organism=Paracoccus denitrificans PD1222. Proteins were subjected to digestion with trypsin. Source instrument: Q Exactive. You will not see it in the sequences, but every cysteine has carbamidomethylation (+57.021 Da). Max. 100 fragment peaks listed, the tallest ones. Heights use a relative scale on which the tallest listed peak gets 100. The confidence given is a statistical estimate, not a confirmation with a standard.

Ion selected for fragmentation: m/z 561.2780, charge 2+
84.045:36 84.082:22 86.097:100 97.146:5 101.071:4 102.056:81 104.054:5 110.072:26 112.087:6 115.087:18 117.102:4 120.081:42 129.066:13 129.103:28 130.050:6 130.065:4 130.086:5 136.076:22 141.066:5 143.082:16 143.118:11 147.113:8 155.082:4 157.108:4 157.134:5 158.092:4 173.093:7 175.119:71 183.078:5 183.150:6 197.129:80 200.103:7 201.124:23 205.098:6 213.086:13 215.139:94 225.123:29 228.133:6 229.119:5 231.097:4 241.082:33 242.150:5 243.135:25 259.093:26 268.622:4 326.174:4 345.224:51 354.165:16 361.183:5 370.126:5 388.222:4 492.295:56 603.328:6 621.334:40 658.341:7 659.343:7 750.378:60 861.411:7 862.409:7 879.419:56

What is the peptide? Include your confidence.
ELEEEFGLR, probability 0.99

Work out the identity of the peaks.
86.097 immonium L/I; 215.139 a(2); 102.056 a(1); 175.119 y(1); 750.378 y(6); 492.295 y(4); 879.419 y(7); 345.224 y(3); 120.081 immonium F; 621.334 y(5); 84.045 immonium E-H2O; 241.082 EE-H2O internal; 225.123 b(2)-H2O; 259.093 EE internal; 243.135 b(2); 354.165 b(3)-H2O; 862.409 y(7)-H2O+i; 861.411 y(7)-H2O; 603.328 y(5)-H2O; 205.098 FG internal; 112.087 immonium R-NH3; 231.097 EE-CO internal; 157.108 y(1)-H2O; 158.092 y(1)-NH3

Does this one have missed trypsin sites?
No site was missed.

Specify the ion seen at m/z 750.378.
m/z 750.378 = y(6); the last 6 residues (EEFGLR), charge 1+.

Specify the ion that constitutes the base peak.
The signal at m/z 86.097 corresponds to immonium L/I, namely the immonium ion of leucine or isoleucine.